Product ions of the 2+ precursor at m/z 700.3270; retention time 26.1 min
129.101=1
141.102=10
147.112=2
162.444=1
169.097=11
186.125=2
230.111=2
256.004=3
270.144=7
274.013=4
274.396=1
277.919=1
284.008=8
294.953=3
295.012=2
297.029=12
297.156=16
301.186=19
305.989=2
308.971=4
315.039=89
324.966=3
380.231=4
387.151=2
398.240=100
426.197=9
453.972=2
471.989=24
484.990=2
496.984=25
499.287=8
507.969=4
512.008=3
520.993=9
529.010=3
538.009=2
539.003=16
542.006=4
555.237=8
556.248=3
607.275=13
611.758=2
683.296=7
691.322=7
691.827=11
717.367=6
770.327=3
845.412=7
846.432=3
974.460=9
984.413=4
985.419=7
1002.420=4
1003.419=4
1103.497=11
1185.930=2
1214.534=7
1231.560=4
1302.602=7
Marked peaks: 147.112 (y1) | 301.186 (y3) | 398.240 (y4) | 499.287 (y5) | 717.367 (y7) | 845.412 (y8) | 974.460 (y9) | 1103.497 (y10) | 1231.560 (y11) | 1302.602 (y12) | 169.097 (b2) | 297.156 (b3) | 426.197 (b4) | 555.237 (b5) | 683.296 (b6) | 770.327 (b7) | 1002.420 (b9) | 129.101 (y1-H2O) | 186.125 (y2-H2O) | 380.231 (y4-H2O) | 1214.534 (y11-NH3) | 607.275 (y11-H2O(2+)) | 984.413 (b9-H2O) | 141.102 (a2) | 691.322 (prec-H2O(2+)) | 691.827 (prec-NH3(2+)) | 387.151 (int QEE) | 1003.419 (b9 iso1)
Putative IDs: {"PAQEEQSMTPPGK": 0.99}
PTMs: none
Chemical formula: C58H94N16O22S
Intensity explained: 54%
Bond coverage: 11 of 12
Organism: Homo sapiens

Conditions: The analysed material came from Homo sapiens. Proteolytic enzyme: trypsin. Fragmentation used: HCD.